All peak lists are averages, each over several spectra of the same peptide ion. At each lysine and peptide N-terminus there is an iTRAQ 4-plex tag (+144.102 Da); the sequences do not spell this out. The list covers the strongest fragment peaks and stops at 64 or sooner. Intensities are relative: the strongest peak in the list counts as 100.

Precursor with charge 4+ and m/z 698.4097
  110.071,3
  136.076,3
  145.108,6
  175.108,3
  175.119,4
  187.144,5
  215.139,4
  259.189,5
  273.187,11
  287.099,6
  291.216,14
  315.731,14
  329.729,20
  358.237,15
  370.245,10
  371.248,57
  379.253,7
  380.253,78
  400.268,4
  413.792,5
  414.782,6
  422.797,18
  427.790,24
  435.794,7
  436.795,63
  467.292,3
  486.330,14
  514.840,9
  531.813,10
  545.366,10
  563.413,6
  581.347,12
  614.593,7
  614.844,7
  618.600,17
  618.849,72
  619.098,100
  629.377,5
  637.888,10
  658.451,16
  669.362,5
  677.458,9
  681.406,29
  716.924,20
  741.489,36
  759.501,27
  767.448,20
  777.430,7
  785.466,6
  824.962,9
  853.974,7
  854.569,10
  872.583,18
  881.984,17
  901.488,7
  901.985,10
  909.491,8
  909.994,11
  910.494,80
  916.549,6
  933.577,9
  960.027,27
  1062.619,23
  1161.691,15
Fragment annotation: 145.108 cleaved tag | 187.144 int(IT-28) | 215.139 int(IT) | 273.187 b3(2+) | 287.099 int(GGGD) | 291.216 y1 | 329.729 b4(2+) | 371.248 b5-18(2+) | 380.253 b5(2+) | 427.790 b6-18(2+) | 436.795 b6(2+) | 467.292 y5(2+) | 486.330 b7(2+) | 514.840 b8(2+) | 531.813 y6(2+) | 545.366 b3 | 563.413 y2 | 581.347 y7(2+) | 629.377 b11(2+) | 637.888 y8(2+) | 658.451 b4 | 677.458 y3 | 681.406 y9(2+) | 716.924 y10(2+) | 741.489 b5-18 | 759.501 b5 | 767.448 y11(2+) | 824.962 y12(2+) | 854.569 b6-18 | 872.583 b6 | 881.984 y14(2+) | 901.488 y15-18(2+) | 901.985 y15-17(2+) | 910.494 y15(2+) | 916.549 y5-17 | 933.577 y5 | 960.027 y16(2+) | 1062.619 y6 | 1161.691 y7
Suggested sequence: KGAITIVGGGDTASLVEQQNKK
Assignment confidence: confident, 99%
Mods: only the fixed ones | Calculated monoisotopic mass: 2789.6098 Da | Explained intensity: 68% | Bonds covered: 17 of 21

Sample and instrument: The sample was sourced from Plasmodium falciparum. Fragmentation type: HCD.